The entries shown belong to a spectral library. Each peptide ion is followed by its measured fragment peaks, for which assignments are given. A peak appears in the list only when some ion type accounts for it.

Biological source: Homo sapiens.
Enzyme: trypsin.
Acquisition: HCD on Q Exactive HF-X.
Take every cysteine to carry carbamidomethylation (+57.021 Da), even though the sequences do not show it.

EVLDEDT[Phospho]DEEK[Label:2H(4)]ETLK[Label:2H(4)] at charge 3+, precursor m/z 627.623
201.124: 100 (a(2))
211.108: 14 (b(2)-H2O)
217.082: 17 (int DE-CO)
229.119: 53 (b(2))
245.077: 19 (int DE)
264.222: 9 (y(2))
360.104: 6 (int DED)
365.271: 14 (y(3))
494.314: 12 (y(4))
541.795: 24 (y(9)-H3PO4++)
599.309: 43 (y(10)-H3PO4++)
663.832: 21 (y(11)-H3PO4++)
703.817: 22 (y(11)-H2O++)
721.343: 61 (y(12)-H3PO4++)
755.473: 9 (y(6))
770.331: 31 (y(12)++)
777.885: 29 (y(13)-H3PO4++)
826.873: 12 (y(13)++)
884.518: 12 (y(7))
999.542: 14 (y(8))
1082.585: 11 (y(9)-H3PO4)
1197.607: 13 (y(10)-H3PO4)
Match confidence: 99%

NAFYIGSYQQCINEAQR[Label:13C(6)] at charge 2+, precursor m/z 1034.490
274.120: 4 (int CI)
283.145: 6 (int FY-CO)
305.161: 6 (a(3))
309.199: 6 (y(2))
311.138: 11 (int FY)
315.148: 3 (b(3)-H2O)
333.156: 60 (b(3))
380.237: 10 (y(3))
382.176: 4 (int AFY)
468.228: 6 (a(4))
496.220: 16 (b(4))
509.279: 3 (y(4))
581.310: 3 (a(5))
609.305: 4 (b(5))
623.328: 13 (y(5))
736.404: 7 (y(6))
896.438: 17 (y(7))
977.461: 3 (y(16)++)
1007.469: 6 (y(8)-NH3)
1024.492: 16 (y(8))
1135.519: 7 (y(9)-NH3)
1152.553: 22 (y(9))
1315.615: 20 (y(10))
1384.629: 4 (y(11)-H2O)
1402.658: 18 (y(11))
1441.658: 4 (y(12)-H2O)
1442.643: 10 (y(12)-NH3)
1459.672: 100 (y(12))
1555.718: 4 (y(13)-NH3)
1572.752: 34 (y(13))
1735.800: 16 (y(14))
Match confidence: 99%

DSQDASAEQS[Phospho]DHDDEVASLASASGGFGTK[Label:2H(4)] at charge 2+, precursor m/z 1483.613
309.208: 11 (y(3))
456.276: 5 (y(4))
513.298: 6 (y(5))
570.319: 14 (y(6))
604.221: 3 (b(6))
657.355: 20 (y(7))
728.388: 11 (y(8))
804.308: 5 (b(8))
815.421: 25 (y(9))
886.458: 24 (y(10))
999.541: 10 (y(11))
1068.572: 3 (y(12)-H2O)
1086.579: 18 (y(12))
1097.494: 3 (y(22)-H3PO4++)
1133.014: 5 (y(23)-H3PO4++)
1157.616: 21 (y(13))
1176.538: 6 (y(24)-H3PO4++)
1212.054: 11 (y(25)-H3PO4++)
1225.510: 3 (y(24)++)
1253.477: 5 (b(12)-H3PO4)
1256.679: 7 (y(14))
1261.045: 5 (y(25)++)
1269.551: 5 (y(26)-H3PO4++)
1368.478: 6 (b(13)-H3PO4)
1377.121: 8 (y(28)-H3PO4++)
1385.743: 8 (y(15))
1417.575: 7 (y(28)-NH3++)
1434.623: 100 (prec-H3PO4++)
1474.605: 5 (prec-H2O++)
1500.746: 9 (y(16))
1612.573: 5 (b(15)-H3PO4)
1615.776: 6 (y(17))
1711.635: 11 (b(16)-H3PO4)
1752.845: 7 (y(18))
1782.682: 9 (b(17)-H3PO4)
1809.621: 4 (b(16))
1867.875: 5 (y(19))
1936.869: 4 (y(20)-H3PO4)
1982.783: 5 (b(19)-H3PO4)
2053.823: 6 (b(20)-H3PO4)
2064.917: 3 (y(21)-H3PO4)
2193.966: 3 (y(22)-H3PO4)
Match confidence: 99%